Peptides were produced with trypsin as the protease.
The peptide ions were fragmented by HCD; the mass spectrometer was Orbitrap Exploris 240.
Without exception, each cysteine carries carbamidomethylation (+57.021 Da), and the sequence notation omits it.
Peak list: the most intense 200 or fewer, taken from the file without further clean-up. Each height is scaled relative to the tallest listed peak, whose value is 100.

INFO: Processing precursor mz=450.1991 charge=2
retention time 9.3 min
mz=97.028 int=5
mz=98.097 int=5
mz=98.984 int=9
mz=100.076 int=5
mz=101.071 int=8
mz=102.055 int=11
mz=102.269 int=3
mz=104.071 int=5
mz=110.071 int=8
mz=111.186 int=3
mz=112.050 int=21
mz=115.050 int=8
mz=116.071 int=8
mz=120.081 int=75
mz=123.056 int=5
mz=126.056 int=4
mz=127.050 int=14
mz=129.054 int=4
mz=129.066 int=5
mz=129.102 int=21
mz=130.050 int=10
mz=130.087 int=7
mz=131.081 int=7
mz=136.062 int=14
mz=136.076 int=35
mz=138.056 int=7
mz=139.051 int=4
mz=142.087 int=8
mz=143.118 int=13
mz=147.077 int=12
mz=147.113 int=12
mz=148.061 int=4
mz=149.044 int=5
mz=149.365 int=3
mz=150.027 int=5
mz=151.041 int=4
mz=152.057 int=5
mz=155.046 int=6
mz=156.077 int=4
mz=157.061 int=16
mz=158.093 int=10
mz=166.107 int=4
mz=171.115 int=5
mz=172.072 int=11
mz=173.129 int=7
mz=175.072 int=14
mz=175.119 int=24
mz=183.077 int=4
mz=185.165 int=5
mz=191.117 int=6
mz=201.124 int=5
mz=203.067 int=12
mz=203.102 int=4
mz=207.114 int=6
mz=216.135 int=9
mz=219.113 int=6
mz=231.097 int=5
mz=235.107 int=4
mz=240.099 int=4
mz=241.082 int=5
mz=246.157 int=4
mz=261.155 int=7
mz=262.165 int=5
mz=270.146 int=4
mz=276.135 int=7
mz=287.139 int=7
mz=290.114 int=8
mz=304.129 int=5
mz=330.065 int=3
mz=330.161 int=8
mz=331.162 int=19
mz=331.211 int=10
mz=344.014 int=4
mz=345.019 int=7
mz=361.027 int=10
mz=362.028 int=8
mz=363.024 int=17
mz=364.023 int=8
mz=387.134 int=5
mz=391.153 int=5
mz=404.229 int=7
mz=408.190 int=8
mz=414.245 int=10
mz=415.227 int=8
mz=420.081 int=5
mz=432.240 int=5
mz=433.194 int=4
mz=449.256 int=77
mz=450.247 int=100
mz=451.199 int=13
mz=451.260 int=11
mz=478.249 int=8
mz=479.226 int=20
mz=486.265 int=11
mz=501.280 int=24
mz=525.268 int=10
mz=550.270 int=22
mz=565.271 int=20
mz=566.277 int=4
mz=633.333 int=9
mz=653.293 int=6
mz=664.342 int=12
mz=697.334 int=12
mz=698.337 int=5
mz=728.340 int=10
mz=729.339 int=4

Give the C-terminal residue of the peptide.
K, lysine.

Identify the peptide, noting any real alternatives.
SDFAAM(ox)NK (high, 99%)

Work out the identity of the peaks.
| m/z | ion |
|---|---|
| 120.081 | immonium F |
| 550.270 | y5 |
| 129.102 | y1-H2O |
| 479.226 | y4 |
| 175.072 | a2 |
| 203.067 | b2 |
| 697.334 | y6 |
| 147.113 | y1 |
| 486.265 | y5-CH4SO |
| 633.333 | y6-CH4SO |
| 408.190 | y3 |
| 415.227 | y4-CH4SO |
| 261.155 | y2 |
| 130.087 | y1-NH3 |
| 698.337 | y6 isotope |

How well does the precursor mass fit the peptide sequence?
With a calculated m/z of 450.2000, the error comes to -2.0 ppm.

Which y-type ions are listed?
y1, y2, y3, y4, y5 and y6.

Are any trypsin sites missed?
None present.

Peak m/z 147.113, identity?
The peak at m/z 147.113 belongs to y1, i.e. the last residue (K), charge 1+.